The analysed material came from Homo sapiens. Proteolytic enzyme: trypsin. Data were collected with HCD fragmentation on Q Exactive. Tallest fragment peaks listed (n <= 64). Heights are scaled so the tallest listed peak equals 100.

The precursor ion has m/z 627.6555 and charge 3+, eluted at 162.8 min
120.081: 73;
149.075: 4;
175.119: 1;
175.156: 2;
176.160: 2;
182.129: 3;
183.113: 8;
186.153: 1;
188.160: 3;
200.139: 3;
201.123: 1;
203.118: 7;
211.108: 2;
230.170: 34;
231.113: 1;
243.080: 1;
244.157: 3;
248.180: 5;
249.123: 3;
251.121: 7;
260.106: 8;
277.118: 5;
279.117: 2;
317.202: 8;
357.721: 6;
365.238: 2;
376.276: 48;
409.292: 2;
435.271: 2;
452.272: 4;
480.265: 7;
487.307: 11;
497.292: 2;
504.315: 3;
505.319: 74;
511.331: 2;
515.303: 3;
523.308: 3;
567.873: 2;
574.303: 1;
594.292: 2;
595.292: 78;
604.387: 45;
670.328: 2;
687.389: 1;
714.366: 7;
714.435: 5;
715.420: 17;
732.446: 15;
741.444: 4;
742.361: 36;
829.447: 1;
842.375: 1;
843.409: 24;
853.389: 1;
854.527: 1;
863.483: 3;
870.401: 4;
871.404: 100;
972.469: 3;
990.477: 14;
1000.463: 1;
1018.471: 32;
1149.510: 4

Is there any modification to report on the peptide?
Yes. Modification list: a TMT 6/10/11-plex tag on the N-terminus and a TMT 6/10/11-plex tag on K11.

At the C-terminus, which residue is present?
K, lysine.

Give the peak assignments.
- y1 +K(tmt), 376.276
- y2 +E, 505.319
- y3 +V, 604.387
- y4 +Q, 732.446
- y5 +M, 863.483
- b1 +(tmt)-S, 317.202
- b2 +Y, 480.265
- b3 +D, 595.292
- b4 +F, 742.361
- b5 +E, 871.404
- b6 +F, 1018.471
- b7 +M, 1149.510
- y2-H2O, 487.307
- y2-H2O++, 244.157
- y4-H2O, 714.435
- y4-NH3, 715.420
- y4-H2O++, 357.721
- b5-H2O, 853.389
- b6-H2O, 1000.463
- a2, 452.272
- a4, 714.366
- a5, 843.409
- a6, 990.477
- int. FE-CO, 249.123
- int. FM-CO, 251.121
- int. MQ, 260.106
- int. FE, 277.118
- int. FM, 279.117
- Imm-F, 120.081
- intact tag, 230.170

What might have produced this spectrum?
1) (tmt)-SYDFEFMQVEK(tmt) 99%

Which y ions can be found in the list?
y1, y2, y3, y4 and y5.